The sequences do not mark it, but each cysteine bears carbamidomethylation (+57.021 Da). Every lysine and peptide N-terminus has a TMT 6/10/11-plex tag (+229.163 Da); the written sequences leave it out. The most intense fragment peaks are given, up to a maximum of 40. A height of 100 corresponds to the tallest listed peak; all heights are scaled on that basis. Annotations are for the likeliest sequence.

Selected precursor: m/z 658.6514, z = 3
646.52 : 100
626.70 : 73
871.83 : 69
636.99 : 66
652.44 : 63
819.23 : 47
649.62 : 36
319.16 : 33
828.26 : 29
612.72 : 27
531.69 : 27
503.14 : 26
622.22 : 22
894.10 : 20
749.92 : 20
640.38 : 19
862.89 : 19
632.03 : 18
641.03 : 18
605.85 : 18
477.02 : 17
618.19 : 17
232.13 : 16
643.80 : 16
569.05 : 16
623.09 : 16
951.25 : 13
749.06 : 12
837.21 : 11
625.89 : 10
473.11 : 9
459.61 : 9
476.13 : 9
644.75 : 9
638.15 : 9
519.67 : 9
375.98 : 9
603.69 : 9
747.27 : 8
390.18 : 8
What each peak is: 232.13 (y2), 390.18 (y4), 477.02 (y5), 636.99 (y6), 837.21 (y8), 894.10 (y9), 951.25 (y10), 476.13 (y10^2), 519.67 (y11^2), 618.19 (b4), 569.05 (b11^2), 612.72 (b12^2), 749.06 (b14^2), 828.26 (b16^2), 871.83 (b17^2), 503.14 (b9-H2O^2), 531.69 (b10-H2O^2), 603.69 (b12-H2O^2), 862.89 (b17-H2O^2), 319.16 (y3 or y6^2), 819.23 (b16-H2O^2 or y8-H2O), 652.44 (p-H2O^3), 638.15 (y6 isotope)
Likeliest peptide: TTSVGSSSSGGSLCSASGR
ID confidence: secure, 99%
Mods: only the fixed ones
Theoretical neutral mass: 1972.9323 Da
Precursor error: +0.0 ppm
Intensity explained: 58%
Backbone bonds with an ion: 11 of 18
Protein: Serine/threonine-protein kinase ULK2 (Ulk2, Q9QY01)
Species: Mus musculus
Residues whose order the peaks leave open: T1-V4, G5-S8, G18-R19

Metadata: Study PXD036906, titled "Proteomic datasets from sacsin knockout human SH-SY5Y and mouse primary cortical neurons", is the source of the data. Sample origin: Mus musculus. Digestion: trypsin. Fragmentation technique: CID. Fragment masses are of low resolution, good to about 0.5 m/z.